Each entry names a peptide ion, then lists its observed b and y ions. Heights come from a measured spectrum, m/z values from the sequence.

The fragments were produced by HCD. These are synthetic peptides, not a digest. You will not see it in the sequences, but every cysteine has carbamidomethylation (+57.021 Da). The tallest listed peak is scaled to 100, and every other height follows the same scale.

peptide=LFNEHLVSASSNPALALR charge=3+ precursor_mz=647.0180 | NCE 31
175.1190 13 y(1)+
261.1598 6 b(2)+
288.2030 5 y(2)+
320.7107 39 y(6)++
359.2401 11 y(3)+
375.2027 2 b(3)+
472.3242 23 y(4)+
543.3613 26 y(5)+
549.7825 2 b(10)++
593.2986 4 b(11)++
640.4141 100 y(6)+
641.3042 13 b(5)+
734.3650 2 b(14)++
841.4890 6 y(8)+
853.4567 15 b(7)+
928.5211 6 y(9)+
940.4887 8 b(8)+
999.5582 2 y(10)+
1011.5258 6 b(9)+
1086.5902 3 y(11)+
1098.5579 4 b(10)+
1185.6586 2 y(12)+
1299.6328 4 b(12)+

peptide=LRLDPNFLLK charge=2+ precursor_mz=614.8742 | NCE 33
147.1128 52 y(1)+
260.1969 48 y(2)+
270.1924 3 b(2)+
355.2032 12 b(6)++
373.2809 10 y(3)+
428.7374 24 b(7)++
485.2794 5 b(8)++
498.3035 91 b(4)+
595.3562 3 b(5)+
709.3992 82 b(6)+
731.4450 26 y(6)+
856.4676 100 b(7)+
959.5560 6 y(8)+
969.5516 81 b(8)+
1082.6357 34 b(9)+

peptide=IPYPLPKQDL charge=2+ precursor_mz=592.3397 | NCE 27
132.1019 2 y(1)+
211.1441 32 b(2)+
247.1288 4 y(2)+
374.2074 25 b(3)+
375.1874 3 y(3)+
405.7396 16 y(7)++
471.2602 6 b(4)+
487.2713 22 y(8)++
503.2824 2 y(4)+
526.7924 12 b(9)++
535.7977 53 y(9)++
584.3442 9 b(5)+
600.3351 46 y(5)+
681.3970 1 b(6)+
713.4192 6 y(6)+
809.4920 8 b(7)+
810.4720 100 y(7)+
937.5505 1 b(8)+
973.5353 31 y(8)+
1052.5775 1 b(9)+
1070.5880 10 y(9)+

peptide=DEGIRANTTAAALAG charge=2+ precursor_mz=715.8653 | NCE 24
147.0764 3 y(2)+
245.0768 1 b(2)+
260.1605 7 y(3)+
302.0983 1 b(3)+
331.1976 2 y(4)+
402.2347 1 y(5)+
415.1823 1 b(4)+
473.2718 1 y(6)+
479.7331 1 b(9)++
515.2516 16 b(10)++
550.7702 68 b(11)++
571.2834 1 b(5)+
574.3195 1 y(7)+
586.2888 100 b(12)++
642.3206 1 b(6)+
642.8307 33 b(13)++
678.3493 12 b(14)++
756.3635 1 b(7)+
857.4112 1 b(8)+
958.4589 2 b(9)+
1016.5483 1 y(11)+
1029.4960 5 b(10)+
1100.5331 7 b(11)+
1171.5702 31 b(12)+
1284.6543 2 b(13)+

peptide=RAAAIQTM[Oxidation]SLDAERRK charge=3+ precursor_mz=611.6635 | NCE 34
147.1128 25 y(1)+
230.1611 51 y(3)++
242.1555 6 b(5)++
294.6824 3 y(4)++
303.2139 6 y(2)+
306.1848 8 b(6)++
330.2010 90 y(5)++
356.7086 5 b(7)++
370.2197 17 b(4)+
387.7145 4 y(6)++
444.2565 6 y(7)++
459.3150 7 y(3)+
483.3038 32 b(5)+
487.7725 8 y(8)++
611.3624 48 b(6)+
611.8141 100 y(10)++
712.4100 16 b(7)+
732.3854 4 y(12)++
765.8883 4 b(14)++
803.4225 4 y(14)++
838.9410 3 y(15)++
1174.5885 12 b(11)+
1374.6682 3 b(13)+

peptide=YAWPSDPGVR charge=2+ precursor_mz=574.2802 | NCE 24
175.1190 1 y(1)+
235.1077 13 b(2)+
331.2088 1 y(3)+
364.1903 13 y(7)++
421.1870 21 b(3)+
428.2616 32 y(4)+
457.2299 58 y(8)++
492.7485 1 y(9)++
518.2398 2 b(4)+
543.2885 2 y(5)+
605.2719 1 b(5)+
630.3206 5 y(6)+
720.2988 2 b(6)+
727.3734 100 y(7)+
913.4526 8 y(8)+
984.4897 2 y(9)+

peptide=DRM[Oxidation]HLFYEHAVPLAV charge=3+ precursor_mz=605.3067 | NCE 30
118.0863 34 y(1)+
189.1234 29 y(2)+
278.6185 1 b(4)++
335.1605 2 b(5)++
399.2602 10 y(4)+
554.7477 5 b(8)++
556.2296 4 b(4)+
623.2771 39 b(9)++
658.7957 84 b(10)++
669.3137 2 b(5)+
708.3299 100 b(11)++
756.8563 10 b(12)++
813.3983 20 b(13)++
816.3821 2 b(6)+
848.9169 7 b(14)++
979.4454 2 b(7)+
1108.4880 6 b(8)+
1316.5841 1 b(10)+
1415.6525 3 b(11)+

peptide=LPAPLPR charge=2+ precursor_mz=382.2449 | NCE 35
175.1190 9 y(1)+
211.1441 15 b(2)+
241.6579 27 y(4)++
272.1717 12 y(2)+
277.1765 2 y(5)++
282.1812 3 b(3)+
325.7029 14 y(6)++
379.2340 2 b(4)+
385.2558 4 y(3)+
482.3085 100 y(4)+
553.3456 41 y(5)+
650.3984 25 y(6)+